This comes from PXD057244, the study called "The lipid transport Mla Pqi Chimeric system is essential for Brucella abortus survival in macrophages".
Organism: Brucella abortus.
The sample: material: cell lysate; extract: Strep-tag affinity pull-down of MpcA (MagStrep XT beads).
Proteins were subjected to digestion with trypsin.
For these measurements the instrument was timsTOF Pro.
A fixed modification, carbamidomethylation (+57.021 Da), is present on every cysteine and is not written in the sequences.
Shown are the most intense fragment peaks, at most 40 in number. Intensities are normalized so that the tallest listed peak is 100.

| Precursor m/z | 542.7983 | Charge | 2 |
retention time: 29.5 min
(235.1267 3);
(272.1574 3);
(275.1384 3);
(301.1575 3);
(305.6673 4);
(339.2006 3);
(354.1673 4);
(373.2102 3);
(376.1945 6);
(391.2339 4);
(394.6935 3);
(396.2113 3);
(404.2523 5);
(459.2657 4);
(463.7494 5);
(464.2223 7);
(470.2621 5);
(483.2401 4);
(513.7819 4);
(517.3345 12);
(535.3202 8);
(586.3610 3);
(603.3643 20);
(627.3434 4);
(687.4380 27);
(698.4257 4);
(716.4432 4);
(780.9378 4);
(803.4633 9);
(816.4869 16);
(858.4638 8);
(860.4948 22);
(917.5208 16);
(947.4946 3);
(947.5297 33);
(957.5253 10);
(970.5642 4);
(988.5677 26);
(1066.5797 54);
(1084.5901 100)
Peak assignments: {"precursor": 1084.5901, "y9": 947.5297, "y8": 860.4948, "y5": 603.3643, "b5-H2O": 464.2223, "y3-NH3": 376.1945, "y6": 716.4432}
Suggested sequence: HSGSLPLAFR
Match probability: 99%
Next best: none close
Chemical formula: C49H77N15O13; Mass error: -0.4 ppm; Share of listed intensity explained: 41%; Cleavages seen: 4 of 9; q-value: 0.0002; Taxon: Brucella abortus; Observed mass: 1083.582 Da; Order taken from the database: G3-S4, P6-R10